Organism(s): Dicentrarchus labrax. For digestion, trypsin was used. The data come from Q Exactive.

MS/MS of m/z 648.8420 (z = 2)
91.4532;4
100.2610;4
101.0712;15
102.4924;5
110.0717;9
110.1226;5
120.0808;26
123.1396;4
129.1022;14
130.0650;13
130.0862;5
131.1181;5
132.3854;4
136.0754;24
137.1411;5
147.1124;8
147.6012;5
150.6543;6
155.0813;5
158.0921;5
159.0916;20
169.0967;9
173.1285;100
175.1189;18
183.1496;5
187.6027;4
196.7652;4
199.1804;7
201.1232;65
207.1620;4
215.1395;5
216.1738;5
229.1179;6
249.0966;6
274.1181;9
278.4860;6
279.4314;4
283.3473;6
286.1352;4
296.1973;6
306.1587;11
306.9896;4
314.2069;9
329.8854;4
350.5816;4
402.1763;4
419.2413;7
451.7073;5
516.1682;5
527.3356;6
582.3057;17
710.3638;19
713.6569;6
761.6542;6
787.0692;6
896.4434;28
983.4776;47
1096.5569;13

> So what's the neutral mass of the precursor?
(m/z − 1.00728) × 2 = 1295.669 Da.

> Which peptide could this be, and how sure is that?
SLLSWQYLMR (0.99)

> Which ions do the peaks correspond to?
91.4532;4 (?)
100.2610;4 (?)
101.0712;15 (immonium Q)
102.4924;5 (?)
110.0717;9 (?)
110.1226;5 (?)
120.0808;26 (?)
123.1396;4 (?)
129.1022;14 (?)
130.0650;13 (?)
130.0862;5 (?)
131.1181;5 (?)
132.3854;4 (?)
136.0754;24 (immonium Y)
137.1411;5 (?)
147.1124;8 (?)
147.6012;5 (?)
150.6543;6 (?)
155.0813;5 (?)
158.0921;5 (y1-NH3)
159.0916;20 (immonium W)
169.0967;9 (?)
173.1285;100 (a2)
175.1189;18 (y1)
183.1496;5 (?)
187.6027;4 (?)
196.7652;4 (?)
199.1804;7 (?)
201.1232;65 (b2)
207.1620;4 (?)
215.1395;5 (?)
216.1738;5 (?)
229.1179;6 (?)
249.0966;6 (?)
274.1181;9 (internal SW)
278.4860;6 (?)
279.4314;4 (?)
283.3473;6 (?)
286.1352;4 (?)
296.1973;6 (b3-H2O)
306.1587;11 (y2)
306.9896;4 (?)
314.2069;9 (b3)
329.8854;4 (?)
350.5816;4 (?)
402.1763;4 (internal SWQ)
419.2413;7 (y3)
451.7073;5 (?)
516.1682;5 (?)
527.3356;6 (?)
582.3057;17 (y4)
710.3638;19 (y5)
713.6569;6 (?)
761.6542;6 (?)
787.0692;6 (?)
896.4434;28 (y6)
983.4776;47 (y7)
1096.5569;13 (y8)

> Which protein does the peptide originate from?
Plectin b (plecb, A0A8C4DZ82), residues 2031 to 2040; the same sequence is also encoded elsewhere (other genes: 9).

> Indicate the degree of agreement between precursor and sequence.
Theoretical m/z = 648.8421, thus error = -0.1 ppm.

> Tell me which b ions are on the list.
b2 and b3.

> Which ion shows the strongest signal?
m/z 173.1285 is a2: the first 2 residues (SL), charge 1+, minus CO.